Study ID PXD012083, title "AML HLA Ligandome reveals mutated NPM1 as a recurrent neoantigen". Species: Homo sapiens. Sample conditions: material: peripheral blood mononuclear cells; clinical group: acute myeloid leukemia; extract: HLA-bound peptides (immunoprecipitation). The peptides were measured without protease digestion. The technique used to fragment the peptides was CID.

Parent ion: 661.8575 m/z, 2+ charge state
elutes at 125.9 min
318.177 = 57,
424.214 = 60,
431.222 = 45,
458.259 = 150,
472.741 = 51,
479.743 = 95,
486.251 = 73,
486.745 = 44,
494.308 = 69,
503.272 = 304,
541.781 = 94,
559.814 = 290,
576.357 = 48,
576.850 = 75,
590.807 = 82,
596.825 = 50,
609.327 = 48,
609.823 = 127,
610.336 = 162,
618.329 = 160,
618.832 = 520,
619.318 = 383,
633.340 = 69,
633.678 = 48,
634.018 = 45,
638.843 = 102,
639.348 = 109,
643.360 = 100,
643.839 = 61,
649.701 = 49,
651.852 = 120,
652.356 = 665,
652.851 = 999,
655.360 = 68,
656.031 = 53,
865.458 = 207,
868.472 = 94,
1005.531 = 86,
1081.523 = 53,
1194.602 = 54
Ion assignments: 318.177 = y2, 458.259 = b4, 503.272 = b9++, 559.814 = b10++, 652.851 = precursor-H2O++, 865.458 = y7, 868.472 = b8, 1005.531 = b9, 1081.523 = y9, 1194.602 = y10
Leading candidate: KITDPDVVHIW
How sure: confident
Other candidates: n/a
Modifications: none
Chemical formula: C62H95N15O17
Precursor mass error: -2.0 ppm
Cleavages seen: 6 of 10
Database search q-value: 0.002
Protein: Plexin-C1 (PLXNC1, O60486)
Position in protein: 1399-1409
Protein's organism: Homo sapiens
Measured neutral mass: 1321.700 Da
Residues whose order the peaks leave open: T3-D4, P5-V8